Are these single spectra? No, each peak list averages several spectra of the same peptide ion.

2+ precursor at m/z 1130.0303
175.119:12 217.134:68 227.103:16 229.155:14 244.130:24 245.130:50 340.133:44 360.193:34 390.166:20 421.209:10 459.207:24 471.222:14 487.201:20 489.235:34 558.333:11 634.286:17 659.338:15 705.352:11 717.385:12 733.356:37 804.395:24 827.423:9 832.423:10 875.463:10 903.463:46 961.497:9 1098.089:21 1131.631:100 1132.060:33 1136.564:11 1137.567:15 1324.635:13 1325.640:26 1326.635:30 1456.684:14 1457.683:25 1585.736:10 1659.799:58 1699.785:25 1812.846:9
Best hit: YN[+0.9840]GILNQMGMTADQYAQALR (confidence 0.80); or YNGILN[+0.9840]QMGMTADQYAQALR (confidence 0.10)
The site of the modification is ambiguous.
Annotation (best match): y1 at 175.119; y5 at 558.333; b7 at 804.395; y7-NH3 at 832.423; y10 at 1136.564; y10 isotope at 1137.567; y12 at 1324.635

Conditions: The biological material was derived from Escherichia coli. Fragmentation by HCD.